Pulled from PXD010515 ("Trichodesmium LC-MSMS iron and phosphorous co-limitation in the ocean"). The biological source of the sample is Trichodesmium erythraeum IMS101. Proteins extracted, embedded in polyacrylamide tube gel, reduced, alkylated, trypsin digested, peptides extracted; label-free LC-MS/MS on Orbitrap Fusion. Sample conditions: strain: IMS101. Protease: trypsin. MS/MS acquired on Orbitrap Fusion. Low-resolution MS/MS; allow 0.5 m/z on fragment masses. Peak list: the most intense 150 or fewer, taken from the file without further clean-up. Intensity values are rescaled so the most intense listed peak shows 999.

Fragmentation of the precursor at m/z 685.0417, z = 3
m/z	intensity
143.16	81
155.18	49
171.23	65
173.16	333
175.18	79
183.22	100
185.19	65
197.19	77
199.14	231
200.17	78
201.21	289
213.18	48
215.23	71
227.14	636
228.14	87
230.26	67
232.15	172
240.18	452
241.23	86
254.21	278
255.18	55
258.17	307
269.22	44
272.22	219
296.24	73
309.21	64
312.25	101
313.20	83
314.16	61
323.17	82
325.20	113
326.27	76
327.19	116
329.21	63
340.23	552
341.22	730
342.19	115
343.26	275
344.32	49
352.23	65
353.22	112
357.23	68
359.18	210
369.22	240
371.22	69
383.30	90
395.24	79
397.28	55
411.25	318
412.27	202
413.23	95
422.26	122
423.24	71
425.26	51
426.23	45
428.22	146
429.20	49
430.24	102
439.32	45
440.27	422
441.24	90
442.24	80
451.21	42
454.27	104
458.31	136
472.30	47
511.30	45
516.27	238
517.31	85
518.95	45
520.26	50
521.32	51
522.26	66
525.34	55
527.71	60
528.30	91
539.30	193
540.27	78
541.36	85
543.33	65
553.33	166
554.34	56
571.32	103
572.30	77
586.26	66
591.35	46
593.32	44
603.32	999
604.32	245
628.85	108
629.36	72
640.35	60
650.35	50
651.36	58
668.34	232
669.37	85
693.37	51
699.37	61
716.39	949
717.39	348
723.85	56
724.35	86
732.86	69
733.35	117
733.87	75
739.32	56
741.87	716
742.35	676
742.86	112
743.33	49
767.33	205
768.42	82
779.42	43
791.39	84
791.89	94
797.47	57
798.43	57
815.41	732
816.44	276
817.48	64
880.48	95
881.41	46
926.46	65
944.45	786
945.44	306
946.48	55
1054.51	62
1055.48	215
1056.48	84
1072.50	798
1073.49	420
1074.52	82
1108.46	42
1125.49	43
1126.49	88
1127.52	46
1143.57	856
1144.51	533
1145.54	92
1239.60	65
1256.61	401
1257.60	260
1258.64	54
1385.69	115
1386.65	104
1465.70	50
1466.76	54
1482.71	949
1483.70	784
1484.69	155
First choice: ISGLTVPELAQEVISFHGR (firm, 99%)
Mods: none; Molecular formula: C92H149N25O28; Mass error: +1.4 ppm; Intensity explained: 56%; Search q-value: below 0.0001; Order not shown by the fragments: I1-S2
Fragment ions: y5 603.32; y13 1482.71; y6 716.39; y10 1143.57; y9 1072.50; y8 944.45; y13 iso1 1483.70; y7 815.41; y13²⁺ 741.87; y10 iso1 1144.51; y9 iso1 1073.49; y11 1256.61; y6 iso1 717.39; a2 173.16; b3 258.17; y8 iso1 945.44; b2 201.21; y7 iso1 816.44; y11 iso1 1257.60; y5 iso1 604.32; y3 369.22; y4 516.27; b7 668.34; y9-NH3 1055.48; y2 232.15; b6-H2O 553.33; y12 1385.69; b4-H2O 353.22; y11²⁺ 628.85; b5-H2O 454.27; y12 iso1 1386.65; b6 571.32; y14²⁺ 791.89; y10-NH3 1126.49; y4 iso1 517.31; y9-NH3 iso1 1056.48; y1 175.18; b4 371.22; y5-NH3 586.26; a6 543.33; y11-NH3 1239.60; y8-H2O 926.46; y9-H2O 1054.51; y6-NH3 699.37; y7-NH3 798.43; b6-H2O iso1 554.34; y13-NH3 iso1 1466.76; y12²⁺ 693.37; b7-H2O 650.35; y13-NH3 1465.70; b5 472.30; y10-NH3 iso1 1127.52; b8-H2O 779.42